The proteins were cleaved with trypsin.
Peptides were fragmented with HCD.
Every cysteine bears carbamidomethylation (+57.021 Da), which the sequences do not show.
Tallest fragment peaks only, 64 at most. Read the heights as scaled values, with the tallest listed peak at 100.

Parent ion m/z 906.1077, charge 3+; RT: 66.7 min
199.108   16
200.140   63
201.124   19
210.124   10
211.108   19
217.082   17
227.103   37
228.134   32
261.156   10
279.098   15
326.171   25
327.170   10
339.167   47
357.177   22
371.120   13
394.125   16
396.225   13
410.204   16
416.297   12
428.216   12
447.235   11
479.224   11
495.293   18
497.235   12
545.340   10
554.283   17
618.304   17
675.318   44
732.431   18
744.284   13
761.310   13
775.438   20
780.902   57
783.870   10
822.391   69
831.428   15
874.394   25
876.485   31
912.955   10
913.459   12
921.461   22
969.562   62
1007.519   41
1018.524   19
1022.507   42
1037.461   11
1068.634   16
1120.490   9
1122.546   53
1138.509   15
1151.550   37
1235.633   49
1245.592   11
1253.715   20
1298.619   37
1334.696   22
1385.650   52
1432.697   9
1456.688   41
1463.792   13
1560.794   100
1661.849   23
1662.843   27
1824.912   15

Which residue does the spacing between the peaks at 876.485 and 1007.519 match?
Gap: 131.034 | Match: methionine (M) | Residue mass: 131.040

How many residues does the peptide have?
23 residues.

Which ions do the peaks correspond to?
y3 +LRK 416.297
y4 +E 545.340
y6 +TE 775.438
y7 +T 876.485
y8 +M 1007.519
y9 +D 1122.546
y10 +L 1235.633
y11 +V 1334.696
y13 +PE 1560.794
y13++ 780.902
y14 +T 1661.849
y14++ 831.428
y15 +Y 1824.912
y15++ 912.955
b2 +QV 228.134
b2-H2O 210.124
b2-NH3 211.108
b7-H2O 761.310
b8-H2O 874.394
b9-H2O 1037.461
b10-H2O 1138.509
a2 200.140
internal-TP 199.108
internal-PE 227.103
internal-YD 279.098
internal-PEV 326.171
internal-YDD 394.125
internal-PEVLD 554.283
y15++ isotope 913.459
y14 isotope 1662.843

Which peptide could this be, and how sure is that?
QVYDDGTLYTPEVLDMTTEELRK, probability 99%
Probably co-isolated: EVQASFETVFGGNWNK [z=2] - y2 261.156, b3 357.177, b4 428.216, y3 447.235, y5 618.304, y6 675.318, y7 822.391, y8 921.461, y9 1022.507, y10 1151.550, y11 1298.619, y12 1385.650, y13 1456.688